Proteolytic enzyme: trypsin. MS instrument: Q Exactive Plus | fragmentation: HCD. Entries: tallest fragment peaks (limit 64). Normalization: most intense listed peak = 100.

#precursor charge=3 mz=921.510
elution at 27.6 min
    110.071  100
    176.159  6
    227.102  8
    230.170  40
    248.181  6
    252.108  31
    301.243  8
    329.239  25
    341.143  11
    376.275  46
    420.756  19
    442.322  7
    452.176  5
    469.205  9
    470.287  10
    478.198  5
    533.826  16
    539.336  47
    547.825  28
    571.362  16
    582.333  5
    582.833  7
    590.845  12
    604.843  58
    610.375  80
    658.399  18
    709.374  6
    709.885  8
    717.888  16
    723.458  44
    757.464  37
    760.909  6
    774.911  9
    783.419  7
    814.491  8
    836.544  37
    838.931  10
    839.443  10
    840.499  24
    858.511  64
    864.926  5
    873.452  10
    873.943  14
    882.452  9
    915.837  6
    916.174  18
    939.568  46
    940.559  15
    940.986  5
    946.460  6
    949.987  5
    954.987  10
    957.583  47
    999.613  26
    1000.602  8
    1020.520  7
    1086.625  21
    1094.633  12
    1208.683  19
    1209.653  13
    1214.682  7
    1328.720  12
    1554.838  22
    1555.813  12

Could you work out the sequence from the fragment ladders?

The precursor sits at m/z 921.510 with charge 3+, so the neutral mass is 2761.508 Da.

y ions: C-terminus first, starting mass water plus a proton (19.018):
y1 376.275: +357.257 = K(+229.16)
y2 539.336: +163.061 = Y
y3 610.375: +71.039 = A
y4 723.458: +113.083 = L/I
y5 836.544: +113.086 = L/I
y6 999.613: +163.069 = Y
y ion 1554.838: +555.225 = an open gap
From the last y ion to the whole peptide (MH+): 1207.68 = an open gap

b series, N-terminal end first, starting from the mass of a proton (1.007):
b1 329.239: +328.232 = V with the terminal +229.16
b2 442.322: +113.083 = L/I
b3 571.362: +129.040 = E
b4 658.399: +87.037 = S
b5 757.464: +99.065 = V
b6 858.511: +101.047 = T
b7 957.583: +99.072 = V
b8 1094.633: +137.050 = H
b9 1208.683: +114.050 = N

From these steps alone: [+229.1629]-VLESVTVHN<555.225>YLLAYK[+229.1629]. Leu and Ile weigh the same, so both are written L.

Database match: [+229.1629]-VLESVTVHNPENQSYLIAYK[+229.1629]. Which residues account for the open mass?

- PENQS: calculated 555.229, observed 555.225
Calculated mass 2761.506 Da; observed 2761.508 Da.

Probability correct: 99%
Fragment assignments: 376.28 is y1, 539.34 is y2, 610.38 is y3, 723.46 is y4, 836.54 is y5, 999.61 is y6, 1086.63 is y7, 1214.68 is y8, 1328.72 is y9, 1554.84 is y11, 329.24 is b1, 442.32 is b2, 571.36 is b3, 658.40 is b4, 757.46 is b5, 858.51 is b6, 957.58 is b7, 1094.63 is b8, 547.83 is b8^2+, 1208.68 is b9, 604.84 is b9^2+, 717.89 is b11^2+, 774.91 is b12^2+, 838.93 is b13^2+, 882.45 is b14^2+, 1020.52 is b16^2+, 840.50 is b6-H2O, 939.57 is b7-H2O, 709.37 is b11-NH3^2+, 873.45 is b14-H2O^2+, 873.94 is b14-NH3^2+, 954.99 is b15-H2O^2+, 301.24 is a1, 915.84 is p-NH3^3+, 227.10 is internal PE, 252.11 is internal HN, 341.14 is internal NPE, 469.21 is internal PENQ, 110.07 is immonium H, 230.17 is cleaved tag, 916.17 is p-NH3^3+ iso1